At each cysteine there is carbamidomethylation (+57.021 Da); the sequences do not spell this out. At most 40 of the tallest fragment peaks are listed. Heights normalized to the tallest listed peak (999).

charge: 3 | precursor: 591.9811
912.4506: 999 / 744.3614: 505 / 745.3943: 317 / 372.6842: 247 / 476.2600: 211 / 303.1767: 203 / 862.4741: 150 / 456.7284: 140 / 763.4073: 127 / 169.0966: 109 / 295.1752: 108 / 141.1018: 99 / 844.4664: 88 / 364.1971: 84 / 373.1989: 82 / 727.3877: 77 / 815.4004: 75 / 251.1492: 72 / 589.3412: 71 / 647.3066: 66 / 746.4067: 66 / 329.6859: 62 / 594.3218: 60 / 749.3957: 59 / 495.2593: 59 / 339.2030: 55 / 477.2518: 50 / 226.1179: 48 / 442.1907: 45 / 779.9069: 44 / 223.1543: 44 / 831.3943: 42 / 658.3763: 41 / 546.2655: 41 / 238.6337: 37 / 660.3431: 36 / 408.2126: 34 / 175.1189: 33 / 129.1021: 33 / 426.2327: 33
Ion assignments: [(175.1189, "y1 +R"), (303.1767, "y2 +Q"), (546.2655, "y4 +QD"), (647.3066, "y5 +T"), (744.3614, "y6 +P"), (372.6842, "y6^2"), (815.4004, "y7 +A"), (912.4506, "y8 +P"), (456.7284, "y8^2"), (251.1492, "b2 +HI"), (476.2600, "b4 +PQ"), (238.6337, "b4^2"), (589.3412, "b5 +L"), (295.1752, "b5^2"), (763.4073, "b7 +SS"), (862.4741, "b8 +V"), (329.6859, "b6-18^2"), (745.3943, "b7-18"), (373.1989, "b7-18^2"), (844.4664, "b8-18"), (223.1543, "a2"), (141.1018, "internal PA-28"), (169.0966, "internal PA"), (226.1179, "internal PQ"), (339.2030, "internal IPQ"), (426.2327, "internal PQLS"), (442.1907, "internal PTQD")]
First choice: HIPQLSSVPAPTQDQR [99%]
Mods: none
Elemental formula: C76H124N24O25
Share of listed intensity explained: 86%
Backbone bonds with an ion: 11 of 15
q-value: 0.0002
Protein match: Adenylyl-sulfate reductase subunit beta (aprB, A0A9E4N5I5)
Position in protein: 110-125
Order not fixed by the main ion series: H1-I2, P3-Q4, Q13-D14

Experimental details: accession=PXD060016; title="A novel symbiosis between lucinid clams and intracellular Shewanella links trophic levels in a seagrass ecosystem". Sample conditions: organism: Loripes orbiculatus with symbionts (Candidatus Thiodiazotropha taylori, Shewanella sp.); material: gill tissue; setting: intertidal seagrass sediment. Cleavage enzyme: trypsin. The spectra come from Q Exactive HF, and fragmentation was by HCD.